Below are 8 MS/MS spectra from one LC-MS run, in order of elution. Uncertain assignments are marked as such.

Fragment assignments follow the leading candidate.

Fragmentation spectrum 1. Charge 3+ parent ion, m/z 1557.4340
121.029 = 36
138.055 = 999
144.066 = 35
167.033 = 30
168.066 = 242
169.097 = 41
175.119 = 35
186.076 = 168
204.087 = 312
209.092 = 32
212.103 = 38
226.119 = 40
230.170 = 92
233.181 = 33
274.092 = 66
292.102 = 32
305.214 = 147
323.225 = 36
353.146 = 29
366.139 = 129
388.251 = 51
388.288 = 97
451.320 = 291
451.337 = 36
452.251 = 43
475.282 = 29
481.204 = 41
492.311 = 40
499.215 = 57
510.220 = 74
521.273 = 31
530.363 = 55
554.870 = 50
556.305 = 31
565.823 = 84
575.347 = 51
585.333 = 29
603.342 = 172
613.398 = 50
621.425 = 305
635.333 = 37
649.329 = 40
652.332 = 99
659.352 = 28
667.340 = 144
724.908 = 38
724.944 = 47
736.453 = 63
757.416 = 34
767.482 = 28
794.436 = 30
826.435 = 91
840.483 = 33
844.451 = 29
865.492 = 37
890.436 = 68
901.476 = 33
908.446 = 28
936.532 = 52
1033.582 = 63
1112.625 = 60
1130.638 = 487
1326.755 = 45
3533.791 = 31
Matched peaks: [(451.320, "y1 +K[TMTpro]"), (621.425, "y3 +GI"), (736.453, "y4 +D"), (865.492, "y5 +E"), (936.532, "y6 +A"), (1033.582, "y7 +P"), (1130.638, "y8 +P"), (565.823, "y8++"), (1326.755, "y10 +PV"), (452.251, "b1 +[TMTpro]-M[Oxidation]"), (667.340, "b3 +SQ"), (908.446, "b6 +PGS"), (1112.625, "y8-H2O"), (475.282, "b2-CH4SO"), (521.273, "b2-H2O"), (603.342, "b3-CH4SO"), (649.329, "b3-H2O"), (757.416, "b5-CH4SO"), (844.451, "b6-CH4SO"), (890.436, "b6-H2O"), (499.215, "int PGDTQ"), (510.220, "int PPAED"), (305.214, "cleaved tag")]
Top hit: [TMTpro]-M[Oxidation]SQPGSPS[Phospho]PK[TMTpro]TPTPSTPGDTQPNT[Phospho]PAPVPPAEDGIK[TMTpro] 20%; or [TMTpro]-M[Oxidation]SQPGSPS[Phospho]PK[TMTpro]TPTPST[Phospho]PGDTQPNTPAPVPPAEDGIK[TMTpro] 10%; or [TMTpro]-M[Oxidation]SQPGSPS[Phospho]PK[TMTpro]TPT[Phospho]PSTPGDTQPNTPAPVPPAEDGIK[TMTpro] 5%; or [TMTpro]-M[Oxidation]SQPGSPSPK[TMTpro]T[Phospho]PTPSTPGDTQPNT[Phospho]PAPVPPAEDGIK[TMTpro] 5%

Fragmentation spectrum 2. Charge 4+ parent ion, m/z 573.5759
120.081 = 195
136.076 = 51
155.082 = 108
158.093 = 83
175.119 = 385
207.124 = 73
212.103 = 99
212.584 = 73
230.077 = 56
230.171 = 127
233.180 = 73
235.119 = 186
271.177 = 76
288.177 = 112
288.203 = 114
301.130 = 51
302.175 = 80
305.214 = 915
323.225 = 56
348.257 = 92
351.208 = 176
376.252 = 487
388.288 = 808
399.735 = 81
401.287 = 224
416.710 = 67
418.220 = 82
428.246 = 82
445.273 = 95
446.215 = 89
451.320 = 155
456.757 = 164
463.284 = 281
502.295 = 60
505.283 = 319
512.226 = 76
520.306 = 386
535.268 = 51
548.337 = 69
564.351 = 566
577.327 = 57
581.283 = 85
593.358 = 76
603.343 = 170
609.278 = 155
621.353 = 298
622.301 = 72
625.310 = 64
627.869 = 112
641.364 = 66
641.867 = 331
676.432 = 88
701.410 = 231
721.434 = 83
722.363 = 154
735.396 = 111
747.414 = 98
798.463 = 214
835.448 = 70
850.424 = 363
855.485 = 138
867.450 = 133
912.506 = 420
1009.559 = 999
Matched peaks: [(175.119, "y1 +R"), (288.203, "y2 +L"), (401.287, "y3 +I"), (564.351, "y4 +Y"), (701.410, "y5 +H"), (351.208, "y5++"), (798.463, "y6 +P"), (399.735, "y6++"), (855.485, "y7 +G"), (428.246, "y7++"), (912.506, "y8 +G"), (456.757, "y8++"), (1009.559, "y9 +P"), (505.283, "y9++"), (721.434, "y10++ +K[TMTpro]"), (376.252, "b1 +[TMTpro]-A"), (463.284, "b2 +S"), (520.306, "b3 +G"), (621.353, "b4 +T"), (735.396, "b5 +N"), (850.424, "b6 +D"), (641.867, "b7++ +K[TMTpro]"), (747.414, "b10++ +PGG"), (158.093, "y1-NH3"), (271.177, "y2-NH3"), (445.273, "b2-H2O"), (502.295, "b3-H2O"), (603.343, "b4-H2O"), (348.257, "a1"), (593.358, "a4"), (155.082, "int PG"), (207.124, "int PH-CO"), (212.103, "int PGG"), (230.077, "int ND"), (235.119, "int PH"), (301.130, "int HY"), (446.215, "int PGGPH"), (548.337, "int DK[TMTpro]"), (609.278, "int PGGPHY"), (136.076, "Y immonium"), (305.214, "cleaved tag")]
Top hit: [TMTpro]-ASGTNDK[TMTpro]PGGPHYILR 99%
Precursor error: +2.9 ppm
Share of listed intensity explained: 76%
Cleavages seen: 15 of 15

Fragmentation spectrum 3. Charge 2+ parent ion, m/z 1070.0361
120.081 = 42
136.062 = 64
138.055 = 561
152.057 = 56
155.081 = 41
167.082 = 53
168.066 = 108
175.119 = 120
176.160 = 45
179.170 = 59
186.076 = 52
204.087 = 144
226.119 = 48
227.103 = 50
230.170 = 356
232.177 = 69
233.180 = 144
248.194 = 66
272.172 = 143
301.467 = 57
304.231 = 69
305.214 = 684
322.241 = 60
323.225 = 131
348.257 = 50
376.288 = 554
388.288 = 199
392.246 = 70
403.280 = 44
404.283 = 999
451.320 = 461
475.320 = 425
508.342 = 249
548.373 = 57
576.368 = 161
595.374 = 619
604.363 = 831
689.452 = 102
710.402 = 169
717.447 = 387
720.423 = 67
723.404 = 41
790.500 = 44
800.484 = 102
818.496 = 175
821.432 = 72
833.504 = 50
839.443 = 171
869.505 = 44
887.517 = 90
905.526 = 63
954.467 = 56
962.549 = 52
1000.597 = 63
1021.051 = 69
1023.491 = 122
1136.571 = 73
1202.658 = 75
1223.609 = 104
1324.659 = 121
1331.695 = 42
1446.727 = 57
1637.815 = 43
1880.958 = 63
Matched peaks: [(451.320, "y1 +K[TMTpro]"), (508.342, "y2 +G"), (595.374, "y3 +S"), (710.402, "y4 +D"), (839.443, "y5 +E"), (954.467, "y6 +D"), (475.320, "b2 +[TMTpro]-AV"), (604.363, "b3 +E"), (717.447, "b4 +L"), (818.496, "b5 +T"), (905.526, "b6 +S"), (821.432, "y5-H2O"), (1023.491, "y7-H3PO4"), (1136.571, "y8-H3PO4"), (1223.609, "y9-H3PO4"), (1324.659, "y10-H3PO4"), (800.484, "b5-H2O"), (887.517, "b6-H2O"), (1000.597, "b7-H2O"), (1202.658, "b9-H3PO4"), (1331.695, "b10-H3PO4"), (1446.727, "b11-H3PO4"), (348.257, "a1"), (576.368, "a3"), (689.452, "a4"), (790.500, "a5"), (1021.051, "p-H3PO4++"), (305.214, "cleaved tag")]
Top hit: [TMTpro]-AVELTSLS[Phospho]DEDSGK[TMTpro] 80%; or [TMTpro]-VAELTSLS[Phospho]DEDSGK[TMTpro] 20%

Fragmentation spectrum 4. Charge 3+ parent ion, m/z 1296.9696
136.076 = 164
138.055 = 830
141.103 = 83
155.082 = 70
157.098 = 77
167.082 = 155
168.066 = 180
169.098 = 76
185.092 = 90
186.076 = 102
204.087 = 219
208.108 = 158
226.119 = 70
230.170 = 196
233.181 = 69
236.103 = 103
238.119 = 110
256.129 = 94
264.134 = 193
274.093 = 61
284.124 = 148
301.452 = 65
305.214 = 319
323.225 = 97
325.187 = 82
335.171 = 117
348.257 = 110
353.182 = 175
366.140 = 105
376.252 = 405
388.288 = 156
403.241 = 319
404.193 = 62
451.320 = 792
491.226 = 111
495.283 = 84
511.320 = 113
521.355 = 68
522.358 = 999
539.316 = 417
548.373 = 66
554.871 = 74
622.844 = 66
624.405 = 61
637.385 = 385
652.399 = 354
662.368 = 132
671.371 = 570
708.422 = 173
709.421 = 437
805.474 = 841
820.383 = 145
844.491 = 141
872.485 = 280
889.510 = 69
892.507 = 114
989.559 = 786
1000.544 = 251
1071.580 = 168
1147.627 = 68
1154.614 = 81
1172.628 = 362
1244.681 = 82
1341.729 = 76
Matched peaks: [(451.320, "y1 +K[TMTpro]"), (522.358, "y2 +A"), (637.385, "y3 +D"), (708.422, "y4 +A"), (805.474, "y5 +P"), (403.241, "y5++"), (892.507, "y6 +S"), (989.559, "y7 +P"), (495.283, "y7++"), (1147.627, "y9 +GT"), (1244.681, "y10 +P"), (622.844, "y10++"), (1341.729, "y11 +P"), (671.371, "y11++"), (376.252, "b1 +[TMTpro]-A"), (539.316, "b2 +Y"), (652.399, "b3 +L"), (709.421, "b4 +G"), (872.485, "b5 +Y"), (1000.544, "b6 +Q"), (1071.580, "b7 +A"), (1172.628, "b8 +T"), (662.368, "y11-H2O++"), (1154.614, "b8-H2O"), (348.257, "a1"), (511.320, "a2"), (624.405, "a3"), (844.491, "a5"), (141.103, "int PA-CO"), (155.082, "int PG"), (157.098, "int PS-CO"), (167.082, "int PS-H2O"), (169.098, "int PA"), (185.092, "int PS"), (238.119, "int PGT-H2O"), (256.129, "int PGT"), (284.124, "int PAD"), (353.182, "int PPGT"), (136.076, "Y immonium"), (305.214, "cleaved tag")]
Top hit: [TMTpro]-AYLGYQATPSGSSGSLSTSSSSS[Phospho]PPGTPSPADAK[TMTpro] 15%; or [TMTpro]-AYLGYQATPS[Phospho]GSSGSLSTSSSSSPPGTPSPADAK[TMTpro] 10%; or [TMTpro]-AYLGYQATPSGS[Phospho]SGSLSTSSSSSPPGTPSPADAK[TMTpro] 10%; or [TMTpro]-AYLGYQATPSGSS[Phospho]GSLSTSSSSSPPGTPSPADAK[TMTpro] 10%

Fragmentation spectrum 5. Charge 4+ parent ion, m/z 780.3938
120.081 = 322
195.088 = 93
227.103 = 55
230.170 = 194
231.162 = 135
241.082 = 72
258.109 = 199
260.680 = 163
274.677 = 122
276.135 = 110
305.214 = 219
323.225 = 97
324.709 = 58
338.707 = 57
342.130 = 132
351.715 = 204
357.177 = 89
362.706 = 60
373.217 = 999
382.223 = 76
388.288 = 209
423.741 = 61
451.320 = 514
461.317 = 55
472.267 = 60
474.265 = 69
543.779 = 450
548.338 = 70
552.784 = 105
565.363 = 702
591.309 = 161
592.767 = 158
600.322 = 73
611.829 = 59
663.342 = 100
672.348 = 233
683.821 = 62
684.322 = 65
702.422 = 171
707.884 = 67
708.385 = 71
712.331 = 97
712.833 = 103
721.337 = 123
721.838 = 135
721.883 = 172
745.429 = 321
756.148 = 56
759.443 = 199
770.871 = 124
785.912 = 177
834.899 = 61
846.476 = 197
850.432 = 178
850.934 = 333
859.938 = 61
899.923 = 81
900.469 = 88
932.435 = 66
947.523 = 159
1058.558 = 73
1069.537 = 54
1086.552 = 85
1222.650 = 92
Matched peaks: [(451.320, "y1 +K[TMTpro]"), (565.363, "y2 +N"), (702.422, "y3 +H"), (351.715, "y3++"), (759.443, "y4 +G"), (846.476, "y5 +S"), (423.741, "y5++"), (947.523, "y6 +T"), (474.265, "y6++"), (1222.650, "y8 +FQ"), (611.829, "y8++"), (461.317, "b1 +[TMTpro]-R"), (231.162, "b1++"), (274.677, "b2++ +S"), (338.707, "b3++ +Q"), (592.767, "b7++"), (721.337, "b10++ +LSG"), (770.871, "b11++ +V"), (834.899, "b12++ +Q"), (1058.558, "y7-NH3"), (745.429, "b4-H3PO4"), (373.217, "b4-H3PO4++"), (1086.552, "b7-H3PO4"), (543.779, "b7-H3PO4++"), (600.322, "b8-H3PO4++"), (683.821, "b9-H2O++"), (672.348, "b10-H3PO4++"), (712.331, "b10-H2O++"), (721.883, "b11-H3PO4++"), (785.912, "b12-H3PO4++"), (850.432, "b13-H3PO4++"), (195.088, "int GH"), (227.103, "int PE"), (258.109, "int QE"), (276.135, "int FQ"), (342.130, "int PED"), (357.177, "int VQE"), (120.081, "F immonium"), (305.214, "cleaved tag"), (684.322, "b9-H2O++ 13C"), (712.833, "b10-H2O++ 13C"), (721.838, "b10++ 13C"), (850.934, "b13-H3PO4++ 13C")]
Top hit: [TMTpro]-RSQS[Phospho]PEDLSGVQEVFQTSGHNK[TMTpro] 98%
Precursor error: +2.7 ppm
Share of listed intensity explained: 80%
Cleavages seen: 14 of 21

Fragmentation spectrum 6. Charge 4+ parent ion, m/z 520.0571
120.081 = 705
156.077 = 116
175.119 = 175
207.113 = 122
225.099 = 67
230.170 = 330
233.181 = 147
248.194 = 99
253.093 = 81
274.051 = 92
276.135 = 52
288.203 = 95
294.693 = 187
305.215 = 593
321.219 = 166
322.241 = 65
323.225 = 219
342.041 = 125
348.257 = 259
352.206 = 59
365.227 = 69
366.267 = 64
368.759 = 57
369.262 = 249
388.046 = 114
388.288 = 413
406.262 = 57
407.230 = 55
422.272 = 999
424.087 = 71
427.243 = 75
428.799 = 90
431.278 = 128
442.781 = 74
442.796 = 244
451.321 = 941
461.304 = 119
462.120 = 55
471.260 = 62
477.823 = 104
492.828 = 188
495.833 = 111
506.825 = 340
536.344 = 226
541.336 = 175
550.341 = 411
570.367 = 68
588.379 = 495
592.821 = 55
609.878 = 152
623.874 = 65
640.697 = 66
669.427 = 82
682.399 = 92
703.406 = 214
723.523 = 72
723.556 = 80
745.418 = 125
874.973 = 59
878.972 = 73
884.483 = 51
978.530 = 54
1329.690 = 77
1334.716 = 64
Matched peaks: [(451.321, "y1 +K[TMTpro]"), (588.379, "y2 +H"), (294.693, "y2++"), (703.406, "y3 +D"), (352.206, "y3++"), (978.530, "y5 +FQ"), (369.262, "b1++ +[TMTpro]-K[TMTpro]"), (442.796, "b2++ +F"), (506.825, "b3++ +Q"), (550.341, "b4++ +S"), (623.874, "b5++ +F"), (745.418, "b7++ +QD"), (570.367, "y2-H2O"), (407.230, "y4-H2O++"), (541.336, "b4-H2O++"), (120.081, "F immonium"), (305.215, "cleaved tag")]
Top hit: [TMTpro]-K[TMTpro]FQSFQDHK[TMTpro] 99%
Precursor error: +2.6 ppm
Share of listed intensity explained: 45%
Cleavages seen: 8 of 8

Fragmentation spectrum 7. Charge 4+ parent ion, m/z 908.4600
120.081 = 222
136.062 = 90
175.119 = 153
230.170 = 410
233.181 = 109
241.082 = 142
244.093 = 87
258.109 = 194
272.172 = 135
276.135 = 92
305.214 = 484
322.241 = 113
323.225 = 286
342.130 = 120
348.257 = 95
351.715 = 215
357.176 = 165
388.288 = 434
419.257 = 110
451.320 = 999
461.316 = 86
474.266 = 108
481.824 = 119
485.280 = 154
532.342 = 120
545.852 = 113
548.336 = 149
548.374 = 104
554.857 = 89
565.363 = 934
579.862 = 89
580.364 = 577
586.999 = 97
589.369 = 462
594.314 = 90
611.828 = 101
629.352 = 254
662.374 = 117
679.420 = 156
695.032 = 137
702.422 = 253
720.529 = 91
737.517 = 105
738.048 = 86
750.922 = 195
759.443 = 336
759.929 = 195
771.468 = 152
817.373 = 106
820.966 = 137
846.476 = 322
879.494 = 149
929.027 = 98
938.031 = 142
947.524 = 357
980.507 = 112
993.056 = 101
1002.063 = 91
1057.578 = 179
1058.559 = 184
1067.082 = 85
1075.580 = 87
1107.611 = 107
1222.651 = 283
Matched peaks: [(451.320, "y1 +K[TMTpro]"), (565.363, "y2 +N"), (702.422, "y3 +H"), (351.715, "y3++"), (759.443, "y4 +G"), (846.476, "y5 +S"), (947.524, "y6 +T"), (474.266, "y6++"), (1075.580, "y7 +Q"), (1222.651, "y8 +F"), (611.828, "y8++"), (737.517, "b1 +[TMTpro]-K[TMTpro]"), (548.336, "y2-NH3"), (1057.578, "y7-H2O"), (1058.559, "y7-NH3"), (481.824, "b3-H3PO4++"), (545.852, "b4-H3PO4++"), (589.369, "b5-H3PO4++"), (629.352, "b5-H2O++"), (759.929, "b8-H3PO4++"), (258.109, "int QE"), (276.135, "int FQ"), (342.130, "int PED"), (357.176, "int VQE"), (120.081, "F immonium"), (305.214, "cleaved tag")]
Top hit: [TMTpro]-K[TMTpro]RS[Phospho]QSPEDLS[Phospho]GVQEVFQTSGHNK[TMTpro] 45%; or [TMTpro]-K[TMTpro]RSQS[Phospho]PEDLS[Phospho]GVQEVFQTSGHNK[TMTpro] 35%; or [TMTpro]-K[TMTpro]RS[Phospho]QS[Phospho]PEDLSGVQEVFQTSGHNK[TMTpro] 20%

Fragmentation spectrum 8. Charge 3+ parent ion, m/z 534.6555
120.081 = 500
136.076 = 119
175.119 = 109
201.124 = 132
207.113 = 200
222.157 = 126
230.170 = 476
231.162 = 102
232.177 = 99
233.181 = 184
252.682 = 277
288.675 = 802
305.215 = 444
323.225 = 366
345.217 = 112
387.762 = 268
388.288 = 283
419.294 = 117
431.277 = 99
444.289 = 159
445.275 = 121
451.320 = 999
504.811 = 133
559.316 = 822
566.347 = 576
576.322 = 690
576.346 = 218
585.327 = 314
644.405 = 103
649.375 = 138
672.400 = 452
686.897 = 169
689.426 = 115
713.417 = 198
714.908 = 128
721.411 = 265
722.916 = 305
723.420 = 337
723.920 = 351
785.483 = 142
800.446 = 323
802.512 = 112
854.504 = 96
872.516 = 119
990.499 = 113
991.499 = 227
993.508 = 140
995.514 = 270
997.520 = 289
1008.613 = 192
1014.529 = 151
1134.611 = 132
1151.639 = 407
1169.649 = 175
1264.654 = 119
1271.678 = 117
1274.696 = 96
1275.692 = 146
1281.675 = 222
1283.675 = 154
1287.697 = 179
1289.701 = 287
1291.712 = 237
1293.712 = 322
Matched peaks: [(451.320, "y1 +K[TMTpro]"), (566.347, "y2 +D"), (713.417, "y3 +F"), (800.446, "y4 +S"), (231.162, "b1++ +[TMTpro]-R"), (576.346, "b2 +D"), (288.675, "b2++"), (689.426, "b3 +I"), (345.217, "b3++"), (802.512, "b4 +L"), (445.275, "b5++ +S"), (1151.639, "b7 +FD"), (576.322, "b7++"), (1008.613, "y6-H2O"), (504.811, "y6-H2O++"), (559.316, "b2-NH3"), (672.400, "b3-NH3"), (785.483, "b4-NH3"), (872.516, "b5-NH3"), (1134.611, "b7-NH3"), (201.124, "int LS"), (120.081, "F immonium"), (305.215, "cleaved tag")]
Top hit: [TMTpro]-RDILSFDK[TMTpro] 99%
Precursor error: +0.8 ppm
Share of listed intensity explained: 48%
Cleavages seen: 7 of 7

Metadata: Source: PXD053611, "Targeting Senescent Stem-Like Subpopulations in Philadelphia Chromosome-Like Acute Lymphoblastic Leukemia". The sample was sourced from Mus musculus. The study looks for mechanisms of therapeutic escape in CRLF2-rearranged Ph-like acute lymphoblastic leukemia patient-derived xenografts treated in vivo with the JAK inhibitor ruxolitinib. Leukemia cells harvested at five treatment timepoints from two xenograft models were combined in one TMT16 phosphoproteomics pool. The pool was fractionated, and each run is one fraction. Experimental condition: run type: fraction series; material: leukemia cells from xenograft; health: CRLF2-rearranged Ph-like B-cell acute lymphoblastic leukemia; treatment: ruxolitinib in vivo; extract: TiO2 phosphopeptide enrichment; mixed channels: ruxolitinib 0, 3, 7, 28, 56 days in two xenograft models; fraction: 19. The digest was prepared with trypsin. Spectra were recorded on Q Exactive HF using HCD fragmentation.